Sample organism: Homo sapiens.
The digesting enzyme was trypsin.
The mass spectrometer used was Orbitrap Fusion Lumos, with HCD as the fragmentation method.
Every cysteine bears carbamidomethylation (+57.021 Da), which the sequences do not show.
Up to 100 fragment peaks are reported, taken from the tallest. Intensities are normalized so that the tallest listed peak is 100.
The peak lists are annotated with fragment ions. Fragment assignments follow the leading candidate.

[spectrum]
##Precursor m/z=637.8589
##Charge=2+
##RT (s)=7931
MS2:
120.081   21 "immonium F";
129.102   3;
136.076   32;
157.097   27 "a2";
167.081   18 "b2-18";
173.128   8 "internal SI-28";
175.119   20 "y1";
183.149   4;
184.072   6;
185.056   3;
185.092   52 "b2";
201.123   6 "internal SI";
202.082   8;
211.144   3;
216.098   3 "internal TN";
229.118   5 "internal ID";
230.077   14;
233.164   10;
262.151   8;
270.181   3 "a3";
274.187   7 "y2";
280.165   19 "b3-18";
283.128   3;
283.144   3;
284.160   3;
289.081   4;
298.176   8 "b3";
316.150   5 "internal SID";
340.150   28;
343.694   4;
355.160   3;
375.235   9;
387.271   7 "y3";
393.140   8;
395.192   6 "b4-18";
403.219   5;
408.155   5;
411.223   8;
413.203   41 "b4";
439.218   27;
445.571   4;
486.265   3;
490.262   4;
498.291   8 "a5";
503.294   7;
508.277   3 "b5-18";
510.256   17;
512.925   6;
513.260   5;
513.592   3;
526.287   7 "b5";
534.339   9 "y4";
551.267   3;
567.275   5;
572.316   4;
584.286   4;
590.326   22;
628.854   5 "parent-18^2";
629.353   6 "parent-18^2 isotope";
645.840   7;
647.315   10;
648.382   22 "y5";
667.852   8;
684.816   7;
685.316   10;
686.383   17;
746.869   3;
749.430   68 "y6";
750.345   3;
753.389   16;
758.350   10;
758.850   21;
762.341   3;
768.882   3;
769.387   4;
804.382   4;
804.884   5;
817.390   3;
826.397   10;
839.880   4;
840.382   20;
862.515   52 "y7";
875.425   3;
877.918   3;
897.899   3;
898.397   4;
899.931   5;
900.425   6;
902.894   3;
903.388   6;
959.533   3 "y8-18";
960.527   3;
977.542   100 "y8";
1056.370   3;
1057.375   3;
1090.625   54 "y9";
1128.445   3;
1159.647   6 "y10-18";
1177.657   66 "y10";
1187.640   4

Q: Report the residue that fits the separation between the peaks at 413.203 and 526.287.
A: The observed gap, 113.084, agrees with the residue mass of leucine or isoleucine (L/I), 113.084.

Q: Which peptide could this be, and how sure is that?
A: PSIDLTNFLVR - 99%

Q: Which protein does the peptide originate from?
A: Fibronectin (FN1, P02751), residues 1382 to 1392.

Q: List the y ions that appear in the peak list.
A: y1, y2, y3, y4, y5, y6, y7, y8, y9 and y10.

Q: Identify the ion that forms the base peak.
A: The ion observed at m/z 977.542 is y8. It represents the last 8 residues (DLTNFLVR), charge 1+.